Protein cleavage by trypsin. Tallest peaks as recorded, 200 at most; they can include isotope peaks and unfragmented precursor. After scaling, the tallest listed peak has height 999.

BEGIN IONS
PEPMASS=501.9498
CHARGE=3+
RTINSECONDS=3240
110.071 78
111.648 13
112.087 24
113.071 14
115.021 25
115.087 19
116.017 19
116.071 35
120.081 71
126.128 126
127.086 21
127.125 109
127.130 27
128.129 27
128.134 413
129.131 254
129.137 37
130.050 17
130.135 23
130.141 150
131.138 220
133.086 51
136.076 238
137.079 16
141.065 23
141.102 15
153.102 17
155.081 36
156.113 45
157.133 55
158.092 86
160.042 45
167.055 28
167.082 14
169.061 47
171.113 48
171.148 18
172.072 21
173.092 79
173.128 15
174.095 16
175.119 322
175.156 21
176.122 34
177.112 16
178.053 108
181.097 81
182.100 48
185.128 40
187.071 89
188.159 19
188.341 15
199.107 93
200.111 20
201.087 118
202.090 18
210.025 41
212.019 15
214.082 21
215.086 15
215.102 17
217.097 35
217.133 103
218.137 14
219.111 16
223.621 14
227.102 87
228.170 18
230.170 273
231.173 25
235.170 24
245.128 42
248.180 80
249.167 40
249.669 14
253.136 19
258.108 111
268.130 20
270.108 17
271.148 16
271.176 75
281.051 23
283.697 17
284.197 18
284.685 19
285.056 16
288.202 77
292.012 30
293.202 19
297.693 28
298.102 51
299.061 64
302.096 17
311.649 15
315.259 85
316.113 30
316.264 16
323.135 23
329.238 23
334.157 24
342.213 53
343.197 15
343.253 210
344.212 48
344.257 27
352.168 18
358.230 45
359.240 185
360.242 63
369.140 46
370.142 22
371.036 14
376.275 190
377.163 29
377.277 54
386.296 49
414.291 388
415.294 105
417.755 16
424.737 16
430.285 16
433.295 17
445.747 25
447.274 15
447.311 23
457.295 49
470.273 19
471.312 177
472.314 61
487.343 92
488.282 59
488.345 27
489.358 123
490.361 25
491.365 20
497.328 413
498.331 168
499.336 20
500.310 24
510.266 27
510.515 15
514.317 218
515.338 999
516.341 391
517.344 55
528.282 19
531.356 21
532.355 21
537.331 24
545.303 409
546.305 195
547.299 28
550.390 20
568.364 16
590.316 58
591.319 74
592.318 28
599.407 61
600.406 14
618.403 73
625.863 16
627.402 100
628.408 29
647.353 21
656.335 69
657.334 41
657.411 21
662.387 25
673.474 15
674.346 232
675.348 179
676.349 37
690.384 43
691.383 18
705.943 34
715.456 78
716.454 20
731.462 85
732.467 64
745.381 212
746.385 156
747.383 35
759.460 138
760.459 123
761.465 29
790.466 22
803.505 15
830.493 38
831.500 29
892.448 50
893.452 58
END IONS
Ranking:
1. [TMT6plex]-LATPFAEGEALR | confident
Chemical formula: C65[13C]4H111N16[15N]O20; Calculated mass: 1502.8296 Da; Precursor mass error: -1.3 ppm; Bond coverage: 11 of 11; Residues the ladder does not order: none
Annotation: 175.12: y_1, 288.20: y_2, 359.24: y_3, 488.28: y_4, 545.30: y_5, 674.35: y_6, 745.38: y_7, 892.45: y_8, 343.25: b_1, 414.29: b_2, 515.34: b_3, 759.46: b_5, 830.49: b_6, 158.09: y_1-NH3, 271.18: y_2-NH3, 342.21: y_3-NH3, 470.27: y_4-H2O, 528.28: y_5-NH3, 656.34: y_6-H2O, 497.33: b_3-H2O, 315.26: a_1, 386.30: a_2, 487.34: a_3, 731.46: a_5, 155.08: internal AT-H2O, 157.13: internal AL-CO, 169.06: internal EG-H2O, 171.11: internal TP-CO, 173.09: internal AT, 181.10: internal TP-H2O, 185.13: internal AL, 187.07: internal EG, 199.11: internal TP, 201.09: internal AE, 217.13: internal PF-CO, 219.11: internal FA, 245.13: internal PF, 258.11: internal AEG, 298.10: internal EGE-H2O, 316.11: internal EGE, 112.09: immonium R-NH3, 120.08: immonium F, 230.17: intact tag, 126.13: reporter, 127.13: reporter, 127.13: reporter, 128.13: reporter, 128.13: reporter, 129.13: reporter, 129.14: reporter, 130.14: reporter, 130.14: reporter, 131.14: reporter, 174.10: internal AT iso1, 176.12: y_1 iso1, 200.11: internal TP iso1, 202.09: internal AE iso1, 218.14: internal PF-CO iso1, 231.17: intact tag iso1, 316.26: a_1 iso1, 344.26: b_1 iso1, 360.24: y_3 iso1, 415.29: b_2 iso1, 488.35: a_3 iso1, 498.33: b_3-H2O iso1, 499.34: b_3-H2O iso2, 516.34: b_3 iso1, 517.34: b_3 iso2, 546.31: y_5 iso1, 657.33: y_6-H2O iso1, 675.35: y_6 iso1, 676.35: y_6 iso2, 732.47: a_5 iso1, 746.39: y_7 iso1, 747.38: y_7 iso2, 760.46: b_5 iso1, 761.47: b_5 iso2, 831.50: b_6 iso1